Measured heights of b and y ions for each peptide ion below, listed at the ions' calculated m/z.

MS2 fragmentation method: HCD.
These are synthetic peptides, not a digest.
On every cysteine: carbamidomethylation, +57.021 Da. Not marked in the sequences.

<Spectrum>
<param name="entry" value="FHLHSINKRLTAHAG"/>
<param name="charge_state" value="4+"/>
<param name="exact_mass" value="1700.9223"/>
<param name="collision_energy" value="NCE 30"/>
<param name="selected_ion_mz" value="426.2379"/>
<mz>147.076 268.142 284.135 285.135 311.658 363.206 389.891 398.219 435.578 449.926 473.272 473.605 484.275 518.959 519.292 535.278 540.817 584.333 652.863 709.405 709.904</mz>
<y>61 31 19 100 14 5 20 30 42 7 34 47 52 85 71 14 25 82 44 9 12</y>
<ion>"y2" "b4(2+)" "y3" "b2" "b5(2+)" "y7(2+)" "y11(3+)" "b3" "y12(3+)" "b11(3+)" "y13(3+)" "b12(3+)" "y9(2+)" "y14(3+)" "b13(3+)" "b4" "y10(2+)" "y11(2+)" "y12(2+)" "y13(2+)" "b12(2+)"</ion>
</Spectrum>

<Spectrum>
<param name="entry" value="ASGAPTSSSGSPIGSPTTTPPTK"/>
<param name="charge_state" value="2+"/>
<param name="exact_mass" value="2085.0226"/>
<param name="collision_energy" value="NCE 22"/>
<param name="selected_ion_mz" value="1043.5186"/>
<mz>147.113 216.098 287.135 345.213 442.266 485.235 543.314 572.267 644.361 659.299 746.332 803.353 842.462 890.385 900.455 929.494 935.973 964.484 986.515 1008.000 1100.522 1157.543 1196.652 1244.575 1283.684 1340.706 1427.738 1442.676 1514.770 1543.724 1601.802 1644.771 1702.849 1799.902</mz>
<y>1 1 5 1 46 4 4 4 2 5 5 3 15 20 100 5 6 14 24 2 14 2 36 9 5 11 8 1 7 2 4 21 1 5</y>
<ion>"y1" "b3" "b4" "y3" "y4" "b6" "y5" "b7" "y6" "b8" "b9" "b10" "y8" "b11" "y19(2+)" "y9" "y20(2+)" "y21(2+)" "y10" "y22(2+)" "b13" "b14" "y12" "b15" "y13" "y14" "y15" "b17" "y16" "b18" "y17" "b19" "y18" "y19"</ion>
</Spectrum>

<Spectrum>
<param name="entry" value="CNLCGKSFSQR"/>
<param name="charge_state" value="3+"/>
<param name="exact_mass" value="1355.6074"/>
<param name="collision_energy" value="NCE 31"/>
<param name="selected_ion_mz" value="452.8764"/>
<mz>175.119 195.608 269.143 275.081 303.178 376.706 388.165 390.210 405.217 485.232 537.278 541.774 598.796 624.310 752.405 809.426 969.457</mz>
<y>16 1 1 26 7 6 19 51 31 98 38 58 34 100 6 32 13</y>
<ion>"y1" "y3(2+)" "y4(2+)" "b2" "y2" "y6(2+)" "b3" "y3" "y7(2+)" "y8(2+)" "y4" "y9(2+)" "y10(2+)" "y5" "y6" "y7" "y8"</ion>
</Spectrum>

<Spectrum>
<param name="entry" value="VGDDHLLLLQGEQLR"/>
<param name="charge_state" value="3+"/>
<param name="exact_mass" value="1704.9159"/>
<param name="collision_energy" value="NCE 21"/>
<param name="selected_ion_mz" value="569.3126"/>
<mz>175.119 288.203 301.666 365.696 375.693 416.262 422.238 432.235 478.780 488.777 545.304 552.806 581.317 602.326 637.294 645.838 709.867 730.384 750.378 766.409 775.420 803.931 843.468 863.462 956.552 976.546 1104.605</mz>
<y>4 6 4 31 3 8 19 15 6 25 11 39 6 100 3 3 1 64 17 2 4 11 10 56 2 28 3</y>
<ion>"y1" "y2" "y5(2+)" "y6(2+)" "b7(2+)" "y3" "y7(2+)" "b8(2+)" "y8(2+)" "b9(2+)" "y4" "b10(2+)" "b11(2+)" "y5" "b6" "b12(2+)" "b13(2+)" "y6" "b7" "b14(2+)" "y13(2+)" "y14(2+)" "y7" "b8" "y8" "b9" "b10"</ion>
</Spectrum>

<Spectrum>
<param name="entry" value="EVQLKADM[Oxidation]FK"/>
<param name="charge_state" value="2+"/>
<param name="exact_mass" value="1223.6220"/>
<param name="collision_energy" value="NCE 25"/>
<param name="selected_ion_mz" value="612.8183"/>
<mz>147.113 229.118 294.181 357.177 378.191 434.733 441.217 466.231 470.261 498.763 548.297 556.244 598.356 627.281 669.393 755.376 784.420 868.460 931.455 996.518 1078.524</mz>
<y>21 24 15 71 2 4 32 2 22 100 57 19 6 88 8 77 22 58 7 32 9</y>
<ion>"y1" "b2" "y2" "b3" "y6(2+)" "y7(2+)" "y3" "b8(2+)" "b4" "y8(2+)" "y9(2+)" "y4" "b5" "y5" "b6" "y6" "b7" "y7" "b8" "y8" "b9"</ion>
</Spectrum>

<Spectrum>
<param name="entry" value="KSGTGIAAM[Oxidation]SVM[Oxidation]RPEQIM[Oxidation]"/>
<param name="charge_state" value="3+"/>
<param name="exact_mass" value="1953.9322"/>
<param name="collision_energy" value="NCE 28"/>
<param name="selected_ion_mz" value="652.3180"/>
<mz>166.053 279.137 308.177 343.695 395.200 407.196 417.213 460.729 510.263 544.309 615.346 633.291 661.831 686.383 774.879 789.392 833.419 838.908 895.450 920.451 936.428 1035.496 1122.528</mz>
<y>100 29 1 2 2 4 4 3 1 9 10 5 10 15 17 5 4 53 31 2 15 2 4</y>
<ion>"y1" "y2" "b7(2+)" "b8(2+)" "y6(2+)" "y3" "b9(2+)" "b10(2+)" "b11(2+)" "b6" "b7" "y5" "b13(2+)" "b8" "b15(2+)" "y6" "b9" "b16(2+)" "b17(2+)" "b10" "y7" "y8" "y9"</ion>
</Spectrum>

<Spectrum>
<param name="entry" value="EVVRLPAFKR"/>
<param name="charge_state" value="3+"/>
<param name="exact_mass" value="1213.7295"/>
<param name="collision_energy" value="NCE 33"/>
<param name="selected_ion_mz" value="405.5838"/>
<mz>175.119 225.645 229.118 303.214 309.690 366.232 444.282 450.282 484.288 493.817 521.319 543.351 597.372 618.372 731.456 765.462</mz>
<y>70 6 3 25 13 2 27 63 10 100 69 29 6 60 11 2</y>
<ion>"y1" "y3(2+)" "b2" "y2" "y5(2+)" "y6(2+)" "y7(2+)" "y3" "b4" "y8(2+)" "y4" "y9(2+)" "b5" "y5" "y6" "b7"</ion>
</Spectrum>

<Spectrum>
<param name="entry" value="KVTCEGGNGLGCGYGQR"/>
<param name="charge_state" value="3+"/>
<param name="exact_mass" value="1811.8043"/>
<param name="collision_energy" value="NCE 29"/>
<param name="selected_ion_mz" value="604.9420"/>
<mz>175.119 228.171 262.135 303.178 329.218 360.199 370.661 399.172 423.692 452.203 455.714 484.224 489.249 508.745 523.262 537.256 569.757 580.284 598.267 617.271 618.292 675.313 732.334 740.314 797.336 846.377 903.399 910.420 967.441 1016.483 1073.504 1233.535</mz>
<y>16 3 1 2 4 19 9 5 4 26 3 1 3 2 14 2 20 52 14 2 4 4 5 24 100 6 39 5 3 7 6 1</y>
<ion>"y1" "b2" "y4(2+)" "y2" "b3" "y3" "y6(2+)" "y7(2+)" "b8(2+)" "b9(2+)" "y8(2+)" "y9(2+)" "b4" "b10(2+)" "y4" "b11(2+)" "y11(2+)" "y5" "y12(2+)" "b12(2+)" "b5" "b6" "b7" "y6" "y7" "b8" "b9" "y8" "y9" "b10" "b11" "b12"</ion>
</Spectrum>

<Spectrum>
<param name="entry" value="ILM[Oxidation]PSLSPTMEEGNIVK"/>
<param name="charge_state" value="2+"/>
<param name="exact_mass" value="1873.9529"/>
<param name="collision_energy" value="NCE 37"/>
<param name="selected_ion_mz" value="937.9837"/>
<mz>147.113 227.175 246.181 374.211 530.330 559.282 659.372 788.415 1117.556 1204.588</mz>
<y>26 100 25 23 28 17 22 19 47 23</y>
<ion>"y1" "b2" "y2" "b3" "y5" "y10(2+)" "y6" "y7" "y10" "y11"</ion>
</Spectrum>

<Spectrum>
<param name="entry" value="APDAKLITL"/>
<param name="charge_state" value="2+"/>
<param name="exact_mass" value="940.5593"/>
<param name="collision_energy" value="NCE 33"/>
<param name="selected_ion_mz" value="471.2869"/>
<mz>132.102 169.097 233.150 284.124 298.674 346.234 355.161 355.216 405.740 435.768 459.318 483.256 587.413 596.340 658.450 709.424 773.477 810.472 870.529</mz>
<y>48 22 88 28 1 2 12 1 1 100 2 14 9 31 19 20 38 8 6</y>
<ion>"y1" "b2" "y2" "b3" "b6(2+)" "y3" "b4" "b7(2+)" "b8(2+)" "y8(2+)" "y4" "b5" "y5" "b6" "y6" "b7" "y7" "b8" "y8"</ion>
</Spectrum>

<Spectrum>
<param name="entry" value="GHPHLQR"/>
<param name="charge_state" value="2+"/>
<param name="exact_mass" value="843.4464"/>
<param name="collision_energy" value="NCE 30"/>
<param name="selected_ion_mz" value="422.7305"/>
<mz>175.119 195.088 277.164 292.140 303.178 325.690 394.220 416.262 542.283 553.320 650.373</mz>
<y>5 58 6 1 2 15 1 7 1 8 100</y>
<ion>"y1" "b2" "y4(2+)" "b3" "y2" "y5(2+)" "y6(2+)" "y3" "b5" "y4" "y5"</ion>
</Spectrum>

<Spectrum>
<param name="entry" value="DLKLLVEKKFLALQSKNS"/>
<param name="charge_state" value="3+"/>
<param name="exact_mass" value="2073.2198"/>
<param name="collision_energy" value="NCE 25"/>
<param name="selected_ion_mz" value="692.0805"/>
<mz>106.050 220.093 229.118 348.188 357.213 435.220 470.297 534.345 563.278 568.327 583.381 607.879 632.375 664.421 676.362 682.450 696.896 699.940 746.430 747.400 756.482 802.972 811.492 820.511 859.514 864.027 923.562 928.074 939.587 1007.552</mz>
<y>13 53 24 10 19 30 54 65 30 27 34 50 51 80 37 16 21 68 43 58 56 71 20 43 100 30 35 96 11 26</y>
<ion>"y1" "y2" "b2" "y3" "b3" "y4" "b4" "b9(2+)" "y5" "y10(2+)" "b5" "b10(2+)" "y11(2+)" "b11(2+)" "y6" "b6" "y12(2+)" "b12(2+)" "y13(2+)" "y7" "b13(2+)" "y14(2+)" "b7" "b14(2+)" "y15(2+)" "b15(2+)" "y16(2+)" "b16(2+)" "b8" "y9"</ion>
</Spectrum>

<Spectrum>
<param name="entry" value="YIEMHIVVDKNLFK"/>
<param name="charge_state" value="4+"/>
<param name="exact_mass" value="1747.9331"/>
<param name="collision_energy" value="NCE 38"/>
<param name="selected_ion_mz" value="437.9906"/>
<mz>147.113 204.136 261.158 277.155 294.181 382.719 404.908 406.197 407.265 432.253 481.787 521.308 606.859 649.403 672.379 674.297 764.430 787.381 863.499 962.567 1075.651</mz>
<y>100 9 19 20 85 6 3 11 28 10 5 48 10 33 9 7 37 2 27 30 14</y>
<ion>"y1" "y3(2+)" "y4(2+)" "b2" "y2" "y6(2+)" "y10(3+)" "b3" "y3" "y7(2+)" "y8(2+)" "y4" "y10(2+)" "y5" "y11(2+)" "b5" "y6" "b6" "y7" "y8" "y9"</ion>
</Spectrum>